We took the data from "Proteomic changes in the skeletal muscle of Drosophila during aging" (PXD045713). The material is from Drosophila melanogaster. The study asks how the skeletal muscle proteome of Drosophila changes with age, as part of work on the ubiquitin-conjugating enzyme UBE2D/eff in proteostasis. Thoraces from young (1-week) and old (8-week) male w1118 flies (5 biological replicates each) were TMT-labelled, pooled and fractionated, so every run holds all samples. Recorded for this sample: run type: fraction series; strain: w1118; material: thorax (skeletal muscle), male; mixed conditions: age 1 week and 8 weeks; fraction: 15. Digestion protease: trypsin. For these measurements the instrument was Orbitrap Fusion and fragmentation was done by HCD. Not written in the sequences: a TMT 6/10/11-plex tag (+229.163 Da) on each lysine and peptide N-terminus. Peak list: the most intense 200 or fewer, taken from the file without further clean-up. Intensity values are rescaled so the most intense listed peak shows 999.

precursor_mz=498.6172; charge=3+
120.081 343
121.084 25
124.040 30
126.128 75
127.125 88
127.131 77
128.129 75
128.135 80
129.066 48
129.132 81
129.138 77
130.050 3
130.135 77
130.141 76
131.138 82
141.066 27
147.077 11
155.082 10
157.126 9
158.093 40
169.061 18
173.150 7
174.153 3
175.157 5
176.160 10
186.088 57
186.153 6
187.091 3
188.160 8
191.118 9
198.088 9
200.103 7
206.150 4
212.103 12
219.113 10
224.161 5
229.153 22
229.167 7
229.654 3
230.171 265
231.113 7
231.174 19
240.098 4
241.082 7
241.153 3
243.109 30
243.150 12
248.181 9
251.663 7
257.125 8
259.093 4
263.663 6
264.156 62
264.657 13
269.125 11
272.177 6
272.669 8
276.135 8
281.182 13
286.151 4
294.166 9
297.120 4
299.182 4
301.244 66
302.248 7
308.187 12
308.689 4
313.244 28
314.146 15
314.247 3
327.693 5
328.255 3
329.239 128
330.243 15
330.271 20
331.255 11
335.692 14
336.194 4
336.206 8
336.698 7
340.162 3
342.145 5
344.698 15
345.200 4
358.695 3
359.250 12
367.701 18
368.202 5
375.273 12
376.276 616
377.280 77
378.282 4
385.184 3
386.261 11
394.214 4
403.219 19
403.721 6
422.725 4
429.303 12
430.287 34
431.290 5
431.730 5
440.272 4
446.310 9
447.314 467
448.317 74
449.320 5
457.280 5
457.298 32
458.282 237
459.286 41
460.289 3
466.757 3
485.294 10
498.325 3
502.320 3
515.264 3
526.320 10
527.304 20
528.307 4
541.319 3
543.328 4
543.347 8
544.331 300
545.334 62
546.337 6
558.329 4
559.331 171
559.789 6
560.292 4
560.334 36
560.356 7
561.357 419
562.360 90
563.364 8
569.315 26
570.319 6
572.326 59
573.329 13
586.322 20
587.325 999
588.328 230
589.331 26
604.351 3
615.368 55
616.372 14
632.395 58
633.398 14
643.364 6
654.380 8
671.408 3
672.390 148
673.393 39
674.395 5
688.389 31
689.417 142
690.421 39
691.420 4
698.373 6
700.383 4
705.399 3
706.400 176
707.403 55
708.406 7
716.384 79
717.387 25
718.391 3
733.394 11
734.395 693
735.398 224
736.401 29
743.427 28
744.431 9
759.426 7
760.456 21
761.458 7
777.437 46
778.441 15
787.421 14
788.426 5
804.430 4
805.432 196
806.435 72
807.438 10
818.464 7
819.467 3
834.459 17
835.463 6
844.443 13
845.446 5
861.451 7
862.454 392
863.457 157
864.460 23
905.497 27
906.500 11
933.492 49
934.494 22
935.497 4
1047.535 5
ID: VEEFAGANAK [0.99]
Precursor mass error: +0.4 ppm | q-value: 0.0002 | Protein match: Thioredoxin-2 (Trx2, Q9V429)
Annotation: immonium F 120.081, immonium F iso1 121.084, reporter ion 126.128, reporter ion 127.125, reporter ion 127.131, reporter ion 128.129, reporter ion 128.135, AG internal 129.066, reporter ion 129.132, reporter ion 129.138, reporter ion 130.135, reporter ion 130.141, reporter ion 131.138, AN-CO internal 158.093, AN internal 186.088, AN internal iso1 187.091, FA-CO internal 191.118, AGA internal 200.103, FA internal 219.113, y2²⁺ 224.161, whole tag 230.171, whole tag iso1 231.174, EE-H2O internal 241.082, GAN internal 243.109, ANA internal 257.125, EE internal 259.093, y3-NH3²⁺ 272.669, FAG internal 276.135, y3²⁺ 281.182, a1 301.244, a1 iso1 302.248, y4-NH3²⁺ 308.187, y4-NH3²⁺ iso1 308.689, AGAN internal 314.146, b1 329.239, b1 iso1 330.243, y1-NH3 359.250, y1 376.276, y1 iso1 377.280, y1 iso2 378.282, y2-H2O 429.303, a2 430.287, a2 iso1 431.290, b2-H2O 440.272, y2 447.314, y2 iso1 448.317, y2 iso2 449.320, b2 458.282, b2 iso1 459.286, b2 iso2 460.289, y3-H2O 543.347, y3-NH3 544.331, y3-NH3 iso1 545.334, y3-NH3 iso2 546.337, a3 559.331, a3 iso1 560.334, y3 561.357, y3 iso1 562.360, y3 iso2 563.364, b3-H2O 569.315, b3-H2O iso1 570.319, b3 587.325, b3 iso1 588.328, b3 iso2 589.331, y4-NH3 615.368, y4-NH3 iso1 616.372, y4 632.395, y4 iso1 633.398, y5-NH3 672.390, y5-NH3 iso1 673.393, y5-NH3 iso2 674.395, y5 689.417, y5 iso1 690.421, y5 iso2 691.420, a4 706.400, a4 iso1 707.403, a4 iso2 708.406, b4-H2O 716.384, b4-H2O iso1 717.387, b4-H2O iso2 718.391, b4 734.395, b4 iso1 735.398, b4 iso2 736.401, y6-NH3 743.427, y6-NH3 iso1 744.431, y6 760.456, y6 iso1 761.458, a5 777.437, a5 iso1 778.441, b5-H2O 787.421, b5-H2O iso1 788.426, b5 805.432, b5 iso1 806.435, b5 iso2 807.438, a6 834.459, a6 iso1 835.463, b6-H2O 844.443, b6-H2O iso1 845.446, b6 862.454, b6 iso1 863.457, b6 iso2 864.460, a7 905.497, a7 iso1 906.500, b7 933.492, b7 iso1 934.494, b7 iso2 935.497, b8 1047.535